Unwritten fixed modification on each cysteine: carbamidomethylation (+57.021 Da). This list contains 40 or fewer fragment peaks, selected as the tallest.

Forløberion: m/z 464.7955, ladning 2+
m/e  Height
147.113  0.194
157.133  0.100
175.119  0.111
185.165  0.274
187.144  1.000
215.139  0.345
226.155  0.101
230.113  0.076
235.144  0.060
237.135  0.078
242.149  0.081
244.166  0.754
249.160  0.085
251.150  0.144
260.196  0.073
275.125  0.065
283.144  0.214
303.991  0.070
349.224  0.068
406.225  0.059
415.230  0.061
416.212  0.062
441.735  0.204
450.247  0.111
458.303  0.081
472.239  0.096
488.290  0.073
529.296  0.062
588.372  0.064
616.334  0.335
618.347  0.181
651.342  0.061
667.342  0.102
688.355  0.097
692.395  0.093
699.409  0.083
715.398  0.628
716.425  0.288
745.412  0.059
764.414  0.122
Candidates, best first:
* LVQSQLLK | 0.90
PTMs: none
Elemental formula: C42H77N11O12
Calculated mass: 927.5753 Da
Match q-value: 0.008
From protein: Nucleolar protein 11 (NOL11, Q3MHH2)
Residues: 245-252
Protein's organism: Bos taurus
Measured neutral mass: 927.576 Da
Residues the ladder does not order: L1-V2, S4-L6
Peaks accounted for: y1+ = 147.113 | a2+ = 185.165 | y2+ = 260.196 | y5+ = 588.372 | y6-NH3+ = 699.409 | y6+ = 716.425
Looks chimeric with: TIVSIGDPK/2 at m/z 465.27, with b2+ = 215.139 | y2+ = 244.166 | y4+ = 416.212 | y5+ = 529.296 | y6+ = 616.334 | y7+ = 715.398

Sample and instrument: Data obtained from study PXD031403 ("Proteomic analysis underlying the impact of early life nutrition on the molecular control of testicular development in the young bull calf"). This one is from Bos taurus. Sample conditions: material: testes parenchyma. The sample was digested using trypsin. These are HCD spectra acquired on Q Exactive.